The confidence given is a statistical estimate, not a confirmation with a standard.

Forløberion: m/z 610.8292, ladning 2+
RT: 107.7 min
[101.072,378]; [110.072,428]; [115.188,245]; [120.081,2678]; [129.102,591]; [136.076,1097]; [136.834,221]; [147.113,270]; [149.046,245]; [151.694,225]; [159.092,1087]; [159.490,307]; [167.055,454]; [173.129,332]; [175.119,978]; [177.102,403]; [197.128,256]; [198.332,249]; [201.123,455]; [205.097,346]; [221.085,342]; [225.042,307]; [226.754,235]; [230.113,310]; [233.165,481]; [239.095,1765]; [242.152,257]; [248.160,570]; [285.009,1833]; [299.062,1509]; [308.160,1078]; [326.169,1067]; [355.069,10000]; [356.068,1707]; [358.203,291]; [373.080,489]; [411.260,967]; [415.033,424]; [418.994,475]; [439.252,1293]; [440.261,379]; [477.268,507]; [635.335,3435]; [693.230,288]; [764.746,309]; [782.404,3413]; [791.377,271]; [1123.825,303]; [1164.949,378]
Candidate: (pyro)-QTLLFSATQTK (prob. 99%)
Mods: cyclisation to pyroglutamate on the N-terminus
Calculated monoisotopic mass: 1219.6449 Da
Explained intensity: 35%
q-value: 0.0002
Protein match: Probable ATP-dependent RNA helicase DDX10 (Ddx10, Q80Y44)
Species: Mus musculus
Neutral mass: 1219.644 Da
Peak annotations: 147.11 [y1+], 248.16 [y2+], 477.27 [y4+], 635.34 [y6+], 782.40 [y7+], 326.17 [b3+], 439.25 [b4+], 129.10 [y1-H2O+], 308.16 [b3-H2O+], 411.26 [a4+], 101.07 [imm(Q)], 120.08 [imm(F)]

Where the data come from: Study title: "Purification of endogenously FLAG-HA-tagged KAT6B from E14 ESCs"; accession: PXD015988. The sample was obtained from Mus musculus. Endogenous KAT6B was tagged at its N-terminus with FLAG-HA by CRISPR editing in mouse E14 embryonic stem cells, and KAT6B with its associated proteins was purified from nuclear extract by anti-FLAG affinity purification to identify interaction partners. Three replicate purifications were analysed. Sample details: strain: E14 embryonic stem cells; material: nuclear extract; genotype: endogenous N-terminal FLAG-HA-tagged Kat6b; treatment: FLAG affinity purification, bait KAT6B; extract: anti-FLAG pull-down eluate, in-gel trypsin digest. Proteolysis: trypsin. Note that the data were acquired on Orbitrap Fusion Lumos with HCD fragmentation.